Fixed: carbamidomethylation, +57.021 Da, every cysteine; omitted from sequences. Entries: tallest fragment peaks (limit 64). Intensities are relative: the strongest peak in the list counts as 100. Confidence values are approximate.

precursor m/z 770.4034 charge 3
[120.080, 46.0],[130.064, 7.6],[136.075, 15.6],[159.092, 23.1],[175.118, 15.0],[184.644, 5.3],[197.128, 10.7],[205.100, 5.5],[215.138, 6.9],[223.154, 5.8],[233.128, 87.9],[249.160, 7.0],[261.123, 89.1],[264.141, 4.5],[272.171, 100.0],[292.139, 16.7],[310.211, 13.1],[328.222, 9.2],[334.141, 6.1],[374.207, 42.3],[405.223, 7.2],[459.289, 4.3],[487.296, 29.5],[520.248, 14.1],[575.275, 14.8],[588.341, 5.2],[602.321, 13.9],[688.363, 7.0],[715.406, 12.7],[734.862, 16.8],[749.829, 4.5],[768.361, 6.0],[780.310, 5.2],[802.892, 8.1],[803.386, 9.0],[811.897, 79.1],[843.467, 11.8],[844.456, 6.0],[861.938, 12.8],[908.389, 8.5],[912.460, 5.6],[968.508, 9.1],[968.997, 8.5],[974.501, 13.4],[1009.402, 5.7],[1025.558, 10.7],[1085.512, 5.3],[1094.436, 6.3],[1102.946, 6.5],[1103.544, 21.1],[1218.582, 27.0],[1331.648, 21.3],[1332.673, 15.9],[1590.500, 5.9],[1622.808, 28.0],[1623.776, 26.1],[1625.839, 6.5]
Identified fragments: {"Y immonium": 136.075, "y1": 175.118, "internal VP": 197.128, "internal LT": 215.138, "a2": 233.128, "b2": 261.123, "internal PGH": 292.139, "internal ILT-H2O": 310.211, "internal ILT": 328.222, "b3": 374.207, "internal PGHL": 405.223, "b4": 487.296, "internal PGHLD": 520.248, "b5": 588.341, "y5": 602.321, "y6": 715.406, "y12^2+": 734.862, "y14-H2O^2+": 802.892, "y14-NH3^2+": 803.386, "y14^2+": 811.897, "y7": 843.467, "b17^2+": 968.508, "y8": 974.501, "y9": 1103.544, "y10": 1218.582, "y11": 1331.648, "y14": 1622.808}
Best match: PYILTVPGHLDEMQLDIQAR
Assignment confidence: 0.98
Not ruled out: none found
Modified residues: none
Monoisotopic mass: 2308.1886 Da
Precursor error: -0.1 ppm
Explained intensity: 62%
Cleavages seen: 15 of 19
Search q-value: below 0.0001
Measured neutral mass: 2308.188 Da
Residues the ladder does not order: P1-Y2, P7-G8, D16-I17, Q18-A19

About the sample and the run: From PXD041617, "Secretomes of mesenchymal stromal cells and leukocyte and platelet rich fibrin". The sample under study is from Homo sapiens. Sample details: material: L-PRF conditioned medium; extract: conditioned medium, 3 kDa ultrafiltration. Proteolysis was carried out with trypsin. The instrument in this experiment was LTQ Orbitrap Elite; ions were fragmented by HCD.